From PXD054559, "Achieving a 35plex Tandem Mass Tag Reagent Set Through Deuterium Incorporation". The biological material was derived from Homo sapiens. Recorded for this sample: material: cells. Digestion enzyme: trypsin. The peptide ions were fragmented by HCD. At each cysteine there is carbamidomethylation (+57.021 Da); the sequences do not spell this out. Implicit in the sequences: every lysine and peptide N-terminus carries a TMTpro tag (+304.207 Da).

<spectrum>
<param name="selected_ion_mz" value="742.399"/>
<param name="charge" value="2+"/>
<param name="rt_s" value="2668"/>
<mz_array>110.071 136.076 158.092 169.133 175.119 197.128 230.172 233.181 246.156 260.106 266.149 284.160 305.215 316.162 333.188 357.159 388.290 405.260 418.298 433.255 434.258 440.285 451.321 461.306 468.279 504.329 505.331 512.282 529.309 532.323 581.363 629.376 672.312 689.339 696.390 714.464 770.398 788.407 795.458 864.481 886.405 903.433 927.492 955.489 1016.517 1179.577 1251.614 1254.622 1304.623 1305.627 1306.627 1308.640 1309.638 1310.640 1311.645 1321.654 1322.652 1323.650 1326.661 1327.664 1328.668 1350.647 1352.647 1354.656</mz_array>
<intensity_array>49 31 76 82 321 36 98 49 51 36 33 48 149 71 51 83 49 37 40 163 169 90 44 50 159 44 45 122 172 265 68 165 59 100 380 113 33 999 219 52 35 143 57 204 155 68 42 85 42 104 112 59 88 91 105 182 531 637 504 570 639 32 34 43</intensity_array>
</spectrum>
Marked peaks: y1 at 175.12; y2 at 246.16; y3 at 333.19; y5 at 529.31; y6 at 689.34; y7 at 788.41; y8 at 903.43; y9 at 1016.52; b1 at 468.28; b2 at 581.36; b3 at 696.39; b4 at 795.46; b5 at 955.49; y1-NH3 at 158.09; y3-NH3 at 316.16; y5-NH3 at 512.28; y6-NH3 at 672.31; y7-H2O at 770.40; y8-NH3 at 886.41; a1 at 440.29; a5 at 927.49; int. PVS-H2O at 266.15; int. PVS at 284.16; int. VCP at 357.16; imm(Y) at 136.08; tag ion at 305.22
Rank 1: YLDVCPVSAR - almost certain, 99%
Elemental formula: C59[13C]7H107N15[15N]2O19S
Calculated mass: 1482.7825 Da
Matched intensity: 41%
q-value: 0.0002
Measured neutral mass: 1482.783 Da
Residues whose order the peaks leave open: P6-V7